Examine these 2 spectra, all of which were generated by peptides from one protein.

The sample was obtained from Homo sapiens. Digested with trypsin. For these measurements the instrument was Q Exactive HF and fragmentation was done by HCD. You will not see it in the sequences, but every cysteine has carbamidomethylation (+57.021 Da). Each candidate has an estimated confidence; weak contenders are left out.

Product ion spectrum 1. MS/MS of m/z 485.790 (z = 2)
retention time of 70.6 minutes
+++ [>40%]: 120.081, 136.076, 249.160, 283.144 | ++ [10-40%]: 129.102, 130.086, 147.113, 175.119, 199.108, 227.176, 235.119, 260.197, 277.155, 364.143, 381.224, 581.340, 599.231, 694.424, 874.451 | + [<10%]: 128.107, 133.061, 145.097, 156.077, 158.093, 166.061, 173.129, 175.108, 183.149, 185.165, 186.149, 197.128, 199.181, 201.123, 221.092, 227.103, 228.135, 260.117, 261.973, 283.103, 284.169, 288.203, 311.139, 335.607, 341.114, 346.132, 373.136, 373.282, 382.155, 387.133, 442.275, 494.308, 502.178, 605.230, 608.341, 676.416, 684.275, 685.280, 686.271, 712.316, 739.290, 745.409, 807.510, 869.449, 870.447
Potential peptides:
1. YLLSLPHK | very high
Annotated peaks: 147.11 -> y1, 284.17 -> y2, 381.22 -> y3, 494.31 -> y4, 581.34 -> y5, 694.42 -> y6, 807.51 -> y7, 277.16 -> b2, 129.10 -> y1-H2O, 130.09 -> y1-NH3, 676.42 -> y6-H2O, 249.16 -> a2, 136.08 -> Imm-Y

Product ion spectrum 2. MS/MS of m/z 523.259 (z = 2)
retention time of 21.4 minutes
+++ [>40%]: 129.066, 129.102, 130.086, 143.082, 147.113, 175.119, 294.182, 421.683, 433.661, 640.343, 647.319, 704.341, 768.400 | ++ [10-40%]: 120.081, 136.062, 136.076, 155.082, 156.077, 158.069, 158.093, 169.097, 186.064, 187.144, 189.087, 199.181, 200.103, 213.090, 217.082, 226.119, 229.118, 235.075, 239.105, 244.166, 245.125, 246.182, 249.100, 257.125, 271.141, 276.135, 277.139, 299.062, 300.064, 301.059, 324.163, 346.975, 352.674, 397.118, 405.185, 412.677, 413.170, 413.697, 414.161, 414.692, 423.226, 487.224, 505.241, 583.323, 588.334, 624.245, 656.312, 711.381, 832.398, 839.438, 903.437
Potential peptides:
1. AAAGAGPEM[Oxidation]VR | very high
Annotated peaks: 175.12 -> y1, 647.32 -> y5, 324.16 -> y5++, 704.34 -> y6, 352.67 -> y6++, 832.40 -> y8, 903.44 -> y9, 143.08 -> b2, 271.14 -> b4, 158.09 -> y1-NH3, 583.32 -> y5-CH4SO, 640.34 -> y6-CH4SO, 711.38 -> y7-CH4SO, 768.40 -> y8-CH4SO, 839.44 -> y9-CH4SO, 200.10 -> internal-AAG, 226.12 -> internal-AGP, 257.13 -> internal-AGAG

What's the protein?
Mitogen-activated protein kinase 1 (MAPK1, P28482).

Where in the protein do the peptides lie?
AAAGAGPEMVR (5-15), YLLSLPHK (263-270).

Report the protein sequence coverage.
19/360 residues (5%).